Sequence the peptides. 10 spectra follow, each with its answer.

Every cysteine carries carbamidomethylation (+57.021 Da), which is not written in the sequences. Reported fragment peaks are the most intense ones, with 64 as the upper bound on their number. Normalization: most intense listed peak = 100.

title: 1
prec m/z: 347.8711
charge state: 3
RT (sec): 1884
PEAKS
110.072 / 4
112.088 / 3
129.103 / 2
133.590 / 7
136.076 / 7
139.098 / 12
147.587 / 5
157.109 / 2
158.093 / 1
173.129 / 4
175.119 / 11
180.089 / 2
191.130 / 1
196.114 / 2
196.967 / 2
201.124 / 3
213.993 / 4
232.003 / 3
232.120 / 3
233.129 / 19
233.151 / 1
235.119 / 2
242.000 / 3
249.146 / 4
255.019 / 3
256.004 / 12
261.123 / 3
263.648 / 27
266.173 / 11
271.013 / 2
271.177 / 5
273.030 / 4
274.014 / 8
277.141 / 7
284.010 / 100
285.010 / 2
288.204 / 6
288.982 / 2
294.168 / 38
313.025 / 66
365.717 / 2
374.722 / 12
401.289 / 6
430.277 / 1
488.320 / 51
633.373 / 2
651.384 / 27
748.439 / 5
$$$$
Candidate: RHPYSIIR
ID confidence: confident
Other candidates: -
Modifications: none; Intensity explained: 41%; Protein's organism: Homo sapiens
Interpreted peaks: 488.320 = y4+, 294.168 = b2+, 651.384 = y5+, 374.722 = y6++, 175.119 = y1+, 266.173 = a2+, 136.076 = imm(Y), 277.141 = b2-NH3+, 288.204 = y2+, 401.289 = y3+, 748.439 = y6+, 147.587 = b2++, 271.177 = y2-NH3+, 110.072 = imm(H), 112.088 = imm(R-NH3), 157.109 = y1-H2O+, 365.717 = y6-H2O++, 633.373 = y5-H2O+, 196.114 = b3++, 158.093 = y1-NH3+

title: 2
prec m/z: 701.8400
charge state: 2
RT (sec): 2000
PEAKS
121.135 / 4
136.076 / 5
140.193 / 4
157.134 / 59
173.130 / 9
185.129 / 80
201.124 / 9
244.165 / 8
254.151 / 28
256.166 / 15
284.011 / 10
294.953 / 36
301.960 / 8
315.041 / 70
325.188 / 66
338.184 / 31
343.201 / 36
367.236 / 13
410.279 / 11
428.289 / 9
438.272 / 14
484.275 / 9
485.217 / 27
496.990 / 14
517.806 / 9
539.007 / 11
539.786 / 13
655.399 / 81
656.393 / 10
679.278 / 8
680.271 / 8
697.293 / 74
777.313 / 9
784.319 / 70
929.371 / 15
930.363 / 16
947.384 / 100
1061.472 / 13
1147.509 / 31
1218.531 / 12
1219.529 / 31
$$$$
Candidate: ALASIYSPDHTNN
ID confidence: probable
Other candidates: -
Modifications: none; Intensity explained: 60%; Protein's organism: Homo sapiens
Interpreted peaks: 947.384 = y8+, 185.129 = b2+, 697.293 = y6+, 784.319 = y7+, 325.188 = b4-H2O+, 157.134 = a2+, 343.201 = b4+, 1147.509 = y10+, 485.217 = y4+, 930.363 = y8-NH3+, 256.166 = b3+, 929.371 = y8-H2O+, 438.272 = b5-H2O+, 1218.531 = y11+, 173.130 = internal SI-CO, 201.124 = internal SI, 679.278 = y6-H2O+, 680.271 = y6-NH3+, 136.076 = imm(Y)

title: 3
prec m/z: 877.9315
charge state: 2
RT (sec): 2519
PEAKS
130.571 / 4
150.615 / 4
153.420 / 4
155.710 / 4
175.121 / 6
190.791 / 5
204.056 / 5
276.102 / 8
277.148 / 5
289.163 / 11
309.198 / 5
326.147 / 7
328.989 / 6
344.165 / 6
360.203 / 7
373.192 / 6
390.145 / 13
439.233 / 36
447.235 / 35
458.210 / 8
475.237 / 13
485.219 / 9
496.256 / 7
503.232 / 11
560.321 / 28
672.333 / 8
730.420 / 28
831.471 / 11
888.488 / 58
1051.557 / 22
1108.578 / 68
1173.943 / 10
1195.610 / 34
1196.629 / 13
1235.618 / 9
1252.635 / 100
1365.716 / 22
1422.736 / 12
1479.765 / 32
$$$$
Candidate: GAM[Oxidation]GGLGSGYGTGLLSANR
ID confidence: confident
Other candidates: -
Modifications: oxidation on M3; Intensity explained: 86%; Protein's organism: Homo sapiens
Interpreted peaks: 1252.635 = y13+, 1108.578 = y11+, 888.488 = y9+, 439.233 = b6-CH4SO+, 447.235 = y4+, 1195.610 = y12+, 1479.765 = y16+, 730.420 = y7+, 560.321 = y5+, 1365.716 = y14+, 1051.557 = y10+, 390.145 = b5+, 475.237 = a6+, 1422.736 = y15+, 503.232 = b6+, 831.471 = y8+, 289.163 = y2+, 1235.618 = y13-NH3+, 485.219 = b6-H2O+, 276.102 = b3+, 326.147 = b5-CH4SO+, 496.256 = b7-CH4SO+, 360.203 = y3+, 175.121 = y1+

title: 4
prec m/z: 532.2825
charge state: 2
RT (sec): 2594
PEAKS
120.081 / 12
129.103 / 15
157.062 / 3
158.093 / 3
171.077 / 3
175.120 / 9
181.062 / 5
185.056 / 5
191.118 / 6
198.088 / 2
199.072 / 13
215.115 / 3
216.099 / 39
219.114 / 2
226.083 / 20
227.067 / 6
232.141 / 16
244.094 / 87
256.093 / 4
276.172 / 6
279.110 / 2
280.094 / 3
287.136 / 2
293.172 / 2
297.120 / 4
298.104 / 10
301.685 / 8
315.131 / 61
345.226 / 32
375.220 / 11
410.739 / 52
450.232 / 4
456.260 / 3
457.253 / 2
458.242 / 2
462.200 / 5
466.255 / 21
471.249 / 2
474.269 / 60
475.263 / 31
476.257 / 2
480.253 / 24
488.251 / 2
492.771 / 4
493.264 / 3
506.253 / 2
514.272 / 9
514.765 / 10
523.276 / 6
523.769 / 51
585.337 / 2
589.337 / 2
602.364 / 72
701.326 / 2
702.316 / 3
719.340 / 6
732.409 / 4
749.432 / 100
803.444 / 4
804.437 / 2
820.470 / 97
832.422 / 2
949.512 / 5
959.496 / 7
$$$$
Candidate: NEAFKELGR
ID confidence: confident
Other candidates: -
Modifications: none; Intensity explained: 87%
Interpreted peaks: 749.432 = y6+, 820.470 = y7+, 244.094 = b2+, 602.364 = y5+, 315.131 = b3+, 474.269 = y4+, 410.739 = y7++, 523.769 = precursor-NH3++, 216.099 = a2+, 345.226 = y3+, 475.263 = y8++, 466.255 = y8-H2O++, 226.083 = b2-H2O+, 232.141 = y2+, 120.081 = imm(F), 375.220 = y6++, 298.104 = b3-NH3+, 175.120 = y1+, 301.685 = y5++, 227.067 = b2-NH3+, 276.172 = internal FK, 191.118 = internal AF-CO, 523.276 = precursor-H2O++, 719.340 = b6+, 462.200 = b4+, 949.512 = y8+, 297.120 = b3-H2O+, 803.444 = y7-NH3+, 732.409 = y6-NH3+, 456.260 = y4-H2O+, 215.115 = y2-NH3+, 158.093 = y1-NH3+, 702.316 = b6-NH3+, 585.337 = y5-NH3+, 219.114 = internal AF, 701.326 = b6-H2O+, 287.136 = a3+, 293.172 = y5-NH3++, 832.422 = b7+

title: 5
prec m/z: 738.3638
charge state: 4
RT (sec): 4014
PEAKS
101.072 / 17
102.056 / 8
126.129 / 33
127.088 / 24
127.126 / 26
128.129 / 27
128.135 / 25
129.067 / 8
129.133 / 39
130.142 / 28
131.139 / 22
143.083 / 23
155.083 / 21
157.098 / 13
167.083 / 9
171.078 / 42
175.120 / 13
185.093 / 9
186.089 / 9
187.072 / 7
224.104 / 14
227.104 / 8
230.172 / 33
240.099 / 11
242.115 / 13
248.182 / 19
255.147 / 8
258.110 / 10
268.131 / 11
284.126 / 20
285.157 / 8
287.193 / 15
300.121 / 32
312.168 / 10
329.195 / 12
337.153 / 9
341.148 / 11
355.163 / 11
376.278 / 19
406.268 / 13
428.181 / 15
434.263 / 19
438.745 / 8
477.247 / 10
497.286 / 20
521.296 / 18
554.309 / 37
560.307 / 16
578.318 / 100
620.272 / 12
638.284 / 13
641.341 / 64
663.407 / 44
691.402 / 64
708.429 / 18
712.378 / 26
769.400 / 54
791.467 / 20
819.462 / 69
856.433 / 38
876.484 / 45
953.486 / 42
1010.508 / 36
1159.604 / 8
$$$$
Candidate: HRGFSGLQGPPGPPGSPGEQGPSGASGPAGPR
ID confidence: probable
Other candidates: -
Modifications: none; Intensity explained: 30%; Protein's organism: Homo sapiens
Interpreted peaks: 641.341 = y7+, 769.400 = y9+, 953.486 = y11+, 856.433 = y10+, 554.309 = y6+, 1010.508 = y12+, 712.378 = y8+, 284.126 = internal PGE, 497.286 = y5+, 101.072 = imm(Q), 224.104 = internal PGS-H2O, 242.115 = internal PGS, 175.120 = y1+, 329.195 = y3+, 477.247 = y11++, 312.168 = y3-NH3+, 102.056 = imm(E), 255.147 = y2-NH3+

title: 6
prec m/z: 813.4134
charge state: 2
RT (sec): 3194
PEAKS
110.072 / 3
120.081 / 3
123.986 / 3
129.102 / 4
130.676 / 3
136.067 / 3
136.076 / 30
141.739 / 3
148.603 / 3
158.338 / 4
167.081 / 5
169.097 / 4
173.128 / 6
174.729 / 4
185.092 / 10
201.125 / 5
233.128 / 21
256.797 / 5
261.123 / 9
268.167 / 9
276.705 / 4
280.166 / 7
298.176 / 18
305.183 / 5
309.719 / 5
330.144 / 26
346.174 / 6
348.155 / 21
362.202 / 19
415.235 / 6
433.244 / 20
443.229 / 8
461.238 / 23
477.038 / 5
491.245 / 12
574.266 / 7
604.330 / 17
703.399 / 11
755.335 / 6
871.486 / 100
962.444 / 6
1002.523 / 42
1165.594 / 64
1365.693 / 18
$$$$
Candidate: YPSIYMPAVLEGTGK
ID confidence: confident
Other candidates: -
Modifications: none; Intensity explained: 88%; Protein's organism: Homo sapiens
Interpreted peaks: 871.486 = y9+, 1165.594 = y11+, 1002.523 = y10+, 136.076 = imm(Y), 330.144 = b3-H2O+, 461.238 = b4+, 233.128 = a2+, 348.155 = b3+, 433.244 = a4+, 362.202 = y4+, 1365.693 = y13+, 298.176 = internal PSI, 604.330 = y6+, 491.245 = y5+, 703.399 = y7+, 185.092 = internal PS, 268.167 = internal PAV, 261.123 = b2+, 443.229 = b4-H2O+, 280.166 = internal PSI-H2O, 755.335 = b6+, 173.128 = internal SI-CO, 167.081 = internal PS-H2O, 201.125 = internal SI, 305.183 = y3+, 129.102 = y1-H2O+, 169.097 = internal PA

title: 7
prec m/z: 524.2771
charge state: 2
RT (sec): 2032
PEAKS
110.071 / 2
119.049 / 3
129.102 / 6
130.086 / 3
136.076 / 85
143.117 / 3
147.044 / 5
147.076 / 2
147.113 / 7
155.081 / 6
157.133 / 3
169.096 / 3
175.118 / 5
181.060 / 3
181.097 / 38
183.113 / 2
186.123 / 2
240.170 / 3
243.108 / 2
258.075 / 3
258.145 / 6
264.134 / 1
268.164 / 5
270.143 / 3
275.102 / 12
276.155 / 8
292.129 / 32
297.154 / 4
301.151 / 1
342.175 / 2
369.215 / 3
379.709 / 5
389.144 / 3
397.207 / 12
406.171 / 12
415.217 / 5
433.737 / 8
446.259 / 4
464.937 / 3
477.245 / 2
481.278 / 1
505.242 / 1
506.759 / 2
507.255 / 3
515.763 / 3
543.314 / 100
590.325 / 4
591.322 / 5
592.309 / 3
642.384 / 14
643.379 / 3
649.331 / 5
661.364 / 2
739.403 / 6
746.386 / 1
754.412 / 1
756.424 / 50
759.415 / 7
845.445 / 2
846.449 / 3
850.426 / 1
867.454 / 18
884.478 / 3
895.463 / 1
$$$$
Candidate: YQNVPGIEK
ID confidence: confident
Other candidates: -
Modifications: none; Intensity explained: 74%; Protein's organism: Homo sapiens
Interpreted peaks: 543.314 = y5+, 136.076 = imm(Y), 756.424 = y7+, 292.129 = b2+, 867.454 = y8-NH3+, 642.384 = y6+, 275.102 = b2-NH3+, 397.207 = internal PGIE, 406.171 = b3+, 276.155 = y2+, 433.737 = y8-H2O++, 147.113 = y1+, 258.145 = y2-H2O+, 129.102 = y1-H2O+, 155.081 = internal PG, 739.403 = y7-NH3+, 268.164 = internal PGI, 446.259 = y4+, 389.144 = b3-NH3+, 884.478 = y8+, 515.763 = precursor-NH3++, 130.086 = y1-NH3+, 342.175 = internal QNV, 477.245 = a4+, 243.108 = internal QN, 264.134 = a2+, 505.242 = b4+

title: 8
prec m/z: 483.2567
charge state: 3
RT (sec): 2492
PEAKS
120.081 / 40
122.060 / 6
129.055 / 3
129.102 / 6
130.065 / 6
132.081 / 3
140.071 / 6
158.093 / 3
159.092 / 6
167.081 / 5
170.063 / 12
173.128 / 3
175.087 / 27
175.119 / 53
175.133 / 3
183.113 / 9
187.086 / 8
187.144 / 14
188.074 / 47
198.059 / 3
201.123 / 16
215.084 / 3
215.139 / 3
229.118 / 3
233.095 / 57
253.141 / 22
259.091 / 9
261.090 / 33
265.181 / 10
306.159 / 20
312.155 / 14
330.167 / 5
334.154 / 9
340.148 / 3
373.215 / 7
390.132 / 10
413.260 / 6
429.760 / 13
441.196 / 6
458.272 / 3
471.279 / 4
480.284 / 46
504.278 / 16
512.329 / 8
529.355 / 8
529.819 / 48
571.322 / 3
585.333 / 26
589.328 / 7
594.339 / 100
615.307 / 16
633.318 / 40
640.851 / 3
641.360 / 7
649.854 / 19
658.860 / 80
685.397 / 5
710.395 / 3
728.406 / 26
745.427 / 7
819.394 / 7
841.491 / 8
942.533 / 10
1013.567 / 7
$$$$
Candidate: MEEVTLSEVVRVG
ID confidence: probable
Other candidates: -
Modifications: none; Intensity explained: 56%; Protein's organism: Homo sapiens
Interpreted peaks: 594.339 = y11++, 658.860 = y12++, 233.095 = a2+, 529.819 = y10++, 480.284 = y9++, 261.090 = b2+, 585.333 = y11-H2O++, 728.406 = y7-NH3+, 649.854 = y12-H2O++, 187.144 = internal TL-CO, 312.155 = internal EVT-H2O, 429.760 = y8++, 265.181 = y5++, 942.533 = y9-NH3+, 390.132 = b3+, 512.329 = y5-NH3+, 841.491 = y8-NH3+, 529.355 = y5+, 373.215 = y7++, 745.427 = y7+, 641.360 = y6-NH3+, 413.260 = y4-NH3+, 330.167 = internal EVT, 471.279 = y9-H2O++, 215.139 = internal TL

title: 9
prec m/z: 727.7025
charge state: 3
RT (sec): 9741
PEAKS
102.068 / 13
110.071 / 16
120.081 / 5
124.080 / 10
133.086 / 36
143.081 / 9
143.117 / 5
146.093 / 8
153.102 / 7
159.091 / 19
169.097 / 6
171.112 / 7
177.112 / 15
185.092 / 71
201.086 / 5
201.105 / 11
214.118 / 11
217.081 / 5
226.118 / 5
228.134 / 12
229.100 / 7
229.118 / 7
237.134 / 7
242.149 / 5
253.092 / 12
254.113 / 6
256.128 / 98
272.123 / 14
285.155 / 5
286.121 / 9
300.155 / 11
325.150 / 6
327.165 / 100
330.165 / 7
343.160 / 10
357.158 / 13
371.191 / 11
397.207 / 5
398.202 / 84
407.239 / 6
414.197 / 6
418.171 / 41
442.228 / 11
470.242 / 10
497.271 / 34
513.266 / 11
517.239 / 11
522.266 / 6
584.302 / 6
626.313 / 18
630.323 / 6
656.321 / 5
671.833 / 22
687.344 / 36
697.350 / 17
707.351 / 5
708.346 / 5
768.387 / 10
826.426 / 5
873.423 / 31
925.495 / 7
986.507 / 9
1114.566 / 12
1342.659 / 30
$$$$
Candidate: [Acetyl]-AAAAAVEAAAPMGALWGLVHDF
ID confidence: confident
Other candidates: -
Modifications: acetylation on the N-terminus; Intensity explained: 84%; Protein's organism: Homo sapiens
Interpreted peaks: 327.165 = b4+, 256.128 = b3+, 398.202 = b5+, 185.092 = b2+, 418.171 = y3+, 687.344 = y6+, 497.271 = b6+, 873.423 = y7+, 1342.659 = y12+, 671.833 = y12++, 159.091 = imm(W), 626.313 = b7+, 697.350 = b8+, 110.071 = imm(H), 272.123 = internal EAA, 357.158 = internal APMG, 228.134 = a3+, 253.092 = internal HD, 1114.566 = y10+, 517.239 = y4+, 201.105 = internal PM-CO, 214.118 = internal AAA, 371.191 = internal AAVE, 300.155 = internal AVE, 768.387 = b9+, 343.160 = internal EAAA, 470.242 = internal PMGAL, 143.081 = internal AA, 286.121 = internal PMG, 986.507 = y8+, 171.112 = internal AV, 229.100 = internal PM, 237.134 = internal VH, 229.118 = internal VE, 630.323 = y5+, 254.113 = internal EAA-H2O, 407.239 = internal GLVH, 169.097 = internal AP, 201.086 = internal EA, 120.081 = imm(F), 242.149 = internal AAV, 143.117 = internal AV-CO, 285.155 = internal AAAA, 656.321 = internal PMGALW, 707.351 = y13++

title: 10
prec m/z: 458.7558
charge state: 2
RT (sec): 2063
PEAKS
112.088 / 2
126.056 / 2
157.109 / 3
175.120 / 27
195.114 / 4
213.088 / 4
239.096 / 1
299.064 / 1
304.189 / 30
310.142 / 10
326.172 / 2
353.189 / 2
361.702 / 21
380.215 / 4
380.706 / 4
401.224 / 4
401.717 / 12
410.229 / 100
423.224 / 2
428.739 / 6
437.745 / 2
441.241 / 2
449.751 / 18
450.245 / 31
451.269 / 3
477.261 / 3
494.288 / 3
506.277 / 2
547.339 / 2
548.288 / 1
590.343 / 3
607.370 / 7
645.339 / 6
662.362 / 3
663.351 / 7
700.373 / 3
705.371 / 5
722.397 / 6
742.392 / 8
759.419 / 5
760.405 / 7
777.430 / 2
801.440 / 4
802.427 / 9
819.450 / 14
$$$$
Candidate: PPDIYRR
ID confidence: confident
Other candidates: -
Modifications: none; Intensity explained: 86%; Protein's organism: Homo sapiens
Interpreted peaks: 410.229 = y6++, 450.245 = precursor-NH3++, 304.189 = y4++, 175.120 = y1+, 361.702 = y5++, 449.751 = precursor-H2O++, 819.450 = y6+, 401.717 = y6-NH3++, 310.142 = b3+, 802.427 = y6-NH3+, 742.392 = b6+, 607.370 = y4+, 722.397 = y5+, 645.339 = internal PDIYR, 705.371 = y5-NH3+, 195.114 = b2+, 213.088 = internal PD, 801.440 = y6-H2O+, 401.224 = y6-H2O++, 157.109 = y1-H2O+, 590.343 = y4-NH3+, 494.288 = y3+, 477.261 = y3-NH3+, 353.189 = y5-NH3++, 112.088 = imm(R-NH3), 423.224 = b4+, 326.172 = internal PDI, 548.288 = internal DIYR

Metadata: Organism(s): Homo sapiens. Acquired with HCD fragmentation.